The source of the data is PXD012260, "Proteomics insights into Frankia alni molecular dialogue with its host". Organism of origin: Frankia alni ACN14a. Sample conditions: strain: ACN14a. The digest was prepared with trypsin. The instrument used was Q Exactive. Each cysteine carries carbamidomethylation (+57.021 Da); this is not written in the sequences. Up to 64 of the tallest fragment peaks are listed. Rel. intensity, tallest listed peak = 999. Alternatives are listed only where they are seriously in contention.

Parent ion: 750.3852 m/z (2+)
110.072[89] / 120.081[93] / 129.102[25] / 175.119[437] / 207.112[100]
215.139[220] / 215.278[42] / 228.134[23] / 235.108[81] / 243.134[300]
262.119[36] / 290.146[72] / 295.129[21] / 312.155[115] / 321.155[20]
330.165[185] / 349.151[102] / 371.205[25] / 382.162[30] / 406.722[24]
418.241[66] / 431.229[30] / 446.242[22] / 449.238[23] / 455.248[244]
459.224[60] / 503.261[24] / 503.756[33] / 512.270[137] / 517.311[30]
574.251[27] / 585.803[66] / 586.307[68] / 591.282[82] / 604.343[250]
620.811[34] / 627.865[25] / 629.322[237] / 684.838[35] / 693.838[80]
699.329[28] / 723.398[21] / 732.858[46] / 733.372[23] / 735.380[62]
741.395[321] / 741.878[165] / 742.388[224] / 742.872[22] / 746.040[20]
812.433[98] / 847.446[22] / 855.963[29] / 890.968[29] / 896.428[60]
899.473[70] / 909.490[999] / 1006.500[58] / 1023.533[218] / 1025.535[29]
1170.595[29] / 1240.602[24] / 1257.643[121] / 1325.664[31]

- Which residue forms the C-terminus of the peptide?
  Arginine, R.

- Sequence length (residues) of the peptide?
  It has 13 residues.

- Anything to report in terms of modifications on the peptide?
  Negative.

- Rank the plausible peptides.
  LESFNPAHSVKDR
Confidence: very high, 99%

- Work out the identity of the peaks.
    175.119 y1 +R
  290.146 y2 +D
  418.241 y3 +K
  517.311 y4 +V
  604.343 y5 +S
  741.395 y6 +H
  371.205 y6 2+
  812.433 y7 +A
  406.722 y7 2+
  909.490 y8 +P
  455.248 y8 2+
  1023.533 y9 +N
  512.270 y9 2+
  1170.595 y10 +F
  585.803 y10 2+
  1257.643 y11 +S
  629.322 y11 2+
  693.838 y12 2+ +E
  243.134 b2 +LE
  330.165 b3 +S
  591.282 b5 +FN
  896.428 b8 +PAH
  1325.664 b12
  723.398 y6-H2O
  446.242 y8-H2O 2+
  1006.500 y9-NH3
  503.261 y9-H2O 2+
  503.756 y9-NH3 2+
  1240.602 y11-NH3
  620.811 y11-NH3 2+
  684.838 y12-H2O 2+
  312.155 b3-H2O
  459.224 b4-H2O
  574.251 b5-NH3
  215.139 a2
  741.878 precursor-NH3 2+
  207.112 int SF-CO
  235.108 int SF
  262.119 int FN
  349.151 int SFN
  110.072 H immonium
  120.081 F immonium
  586.307 y10 2+ isotope

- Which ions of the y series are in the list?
  y1, y2, y3, y4, y5, y6, y7, y8, y9, y10, y11 and y12.

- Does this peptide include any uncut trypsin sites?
  Cleavage was missed after K11, for a total of 1.

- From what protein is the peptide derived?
  Cysteine synthase (cysK, Q0RKG4), residues 34 to 46.